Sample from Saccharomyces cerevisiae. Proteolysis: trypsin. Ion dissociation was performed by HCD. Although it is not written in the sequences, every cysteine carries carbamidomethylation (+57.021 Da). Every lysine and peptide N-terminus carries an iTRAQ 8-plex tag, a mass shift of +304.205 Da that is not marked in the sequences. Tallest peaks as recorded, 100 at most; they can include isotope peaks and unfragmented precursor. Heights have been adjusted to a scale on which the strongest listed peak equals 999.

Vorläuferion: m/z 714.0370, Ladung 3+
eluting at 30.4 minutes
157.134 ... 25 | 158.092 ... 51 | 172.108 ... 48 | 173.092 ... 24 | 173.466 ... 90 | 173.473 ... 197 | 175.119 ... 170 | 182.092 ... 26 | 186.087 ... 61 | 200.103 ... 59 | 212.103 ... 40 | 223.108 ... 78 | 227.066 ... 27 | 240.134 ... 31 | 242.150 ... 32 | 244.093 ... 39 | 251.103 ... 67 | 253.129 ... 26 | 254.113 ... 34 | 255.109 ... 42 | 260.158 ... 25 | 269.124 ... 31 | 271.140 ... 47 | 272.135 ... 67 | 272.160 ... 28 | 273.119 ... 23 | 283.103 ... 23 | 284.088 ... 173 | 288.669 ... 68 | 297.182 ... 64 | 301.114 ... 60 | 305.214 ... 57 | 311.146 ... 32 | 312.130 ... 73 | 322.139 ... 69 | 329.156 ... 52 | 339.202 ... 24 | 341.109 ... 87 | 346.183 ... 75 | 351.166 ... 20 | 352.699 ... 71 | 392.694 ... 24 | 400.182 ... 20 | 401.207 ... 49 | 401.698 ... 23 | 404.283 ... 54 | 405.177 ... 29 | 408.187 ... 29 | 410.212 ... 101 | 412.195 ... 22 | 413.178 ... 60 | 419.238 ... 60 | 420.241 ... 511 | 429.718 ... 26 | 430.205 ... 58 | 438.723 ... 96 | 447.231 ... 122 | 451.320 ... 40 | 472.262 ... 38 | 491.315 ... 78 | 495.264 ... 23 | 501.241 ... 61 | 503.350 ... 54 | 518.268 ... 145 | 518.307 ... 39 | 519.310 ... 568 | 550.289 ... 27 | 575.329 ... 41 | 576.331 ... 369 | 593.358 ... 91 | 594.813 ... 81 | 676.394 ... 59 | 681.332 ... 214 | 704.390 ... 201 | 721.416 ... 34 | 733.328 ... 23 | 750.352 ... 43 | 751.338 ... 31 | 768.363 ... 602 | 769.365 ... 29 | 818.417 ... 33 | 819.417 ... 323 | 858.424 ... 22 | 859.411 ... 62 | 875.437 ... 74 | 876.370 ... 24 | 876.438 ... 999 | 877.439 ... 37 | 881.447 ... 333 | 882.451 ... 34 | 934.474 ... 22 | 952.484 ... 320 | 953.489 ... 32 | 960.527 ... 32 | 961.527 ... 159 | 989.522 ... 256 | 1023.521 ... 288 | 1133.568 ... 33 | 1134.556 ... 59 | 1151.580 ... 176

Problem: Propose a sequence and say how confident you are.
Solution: DVGQDGLQAAISYATGNR, near certain

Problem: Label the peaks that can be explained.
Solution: 158.092 y1-NH3; 172.108 QA-CO internal; 173.092 AT internal; 175.119 y1; 186.087 GQ internal; 200.103 QA internal; 223.108 SY-CO internal; 242.150 LQ internal; 244.093 QD internal; 251.103 SY internal; 255.109 TGN-H2O internal; 271.140 QAA internal; 272.135 y2-NH3; 272.160 AIS internal; 273.119 TGN internal; 301.114 GQD internal; 305.214 intact tag; 322.139 SYA internal; 329.156 y3-NH3; 346.183 y3; 400.182 VGQD internal; 420.241 b1; 430.205 y4-NH3; 447.231 y4; 491.315 a2; 501.241 y5-NH3; 518.268 y5; 519.310 b2; 576.331 b3; 676.394 a4; 681.332 y6; 704.390 b4; 750.352 y7-H2O; 751.338 y7-NH3; 768.363 y7; 769.365 y7+i; 819.417 b5; 858.424 b6-H2O; 859.411 b6-NH3; 876.438 b6; 877.439 b6+i; 881.447 y8; 882.451 y8+i; 934.474 y9-H2O; 952.484 y9; 953.489 y9+i; 961.527 a7; 989.522 b7; 1023.521 y10; 1133.568 y11-H2O; 1134.556 y11-NH3; 1151.580 y11

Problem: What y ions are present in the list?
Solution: y1, y3, y4, y5, y6, y7, y8, y9, y10 and y11.

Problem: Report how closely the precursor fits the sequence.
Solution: Computed m/z 714.0360, giving +1.3 ppm error.